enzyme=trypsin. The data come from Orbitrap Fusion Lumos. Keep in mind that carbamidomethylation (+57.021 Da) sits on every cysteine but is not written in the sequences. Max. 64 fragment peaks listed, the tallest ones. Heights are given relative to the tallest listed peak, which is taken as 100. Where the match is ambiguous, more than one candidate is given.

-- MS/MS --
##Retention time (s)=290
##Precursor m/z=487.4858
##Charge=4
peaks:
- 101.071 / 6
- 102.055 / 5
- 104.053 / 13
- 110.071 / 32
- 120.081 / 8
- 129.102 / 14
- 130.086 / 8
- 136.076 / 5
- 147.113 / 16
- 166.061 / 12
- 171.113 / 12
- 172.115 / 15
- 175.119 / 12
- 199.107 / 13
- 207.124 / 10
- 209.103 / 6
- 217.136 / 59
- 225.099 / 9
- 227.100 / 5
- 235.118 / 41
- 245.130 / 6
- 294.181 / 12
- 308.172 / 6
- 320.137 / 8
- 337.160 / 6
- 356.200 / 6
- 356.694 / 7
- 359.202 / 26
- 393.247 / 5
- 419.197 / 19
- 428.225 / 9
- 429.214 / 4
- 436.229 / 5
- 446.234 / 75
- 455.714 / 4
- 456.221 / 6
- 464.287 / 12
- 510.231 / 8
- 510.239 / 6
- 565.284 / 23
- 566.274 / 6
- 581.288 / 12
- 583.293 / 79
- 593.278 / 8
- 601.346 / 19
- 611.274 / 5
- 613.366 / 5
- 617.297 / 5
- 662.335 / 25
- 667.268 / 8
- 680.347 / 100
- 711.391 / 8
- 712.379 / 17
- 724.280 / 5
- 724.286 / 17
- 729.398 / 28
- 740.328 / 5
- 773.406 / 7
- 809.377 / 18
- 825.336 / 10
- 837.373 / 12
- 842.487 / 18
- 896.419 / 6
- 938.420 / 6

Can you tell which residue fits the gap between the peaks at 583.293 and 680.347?
The spacing comes out at 97.054. That corresponds to proline (P), residue mass 97.053.

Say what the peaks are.
y1	175.119
y3	359.202
y4	446.234
y5	583.293
y6	680.347
y8	896.419
b2	199.107
b6^2	320.137
b8	825.336
b9	938.420
y4-H2O	428.225
y5-H2O	565.284
y6-H2O	662.335
a2	171.113
PH-CO internal	207.124
SH internal	225.099
PE internal	227.100
PH internal	235.118
PESSHE internal	667.268
E immonium	102.055
H immonium	110.071

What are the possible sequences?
{"TPESSHEGLITDPHSPSR": "99%"}

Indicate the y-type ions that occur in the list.
y1, y3, y4, y5, y6 and y8.

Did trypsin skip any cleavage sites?
No missed sites.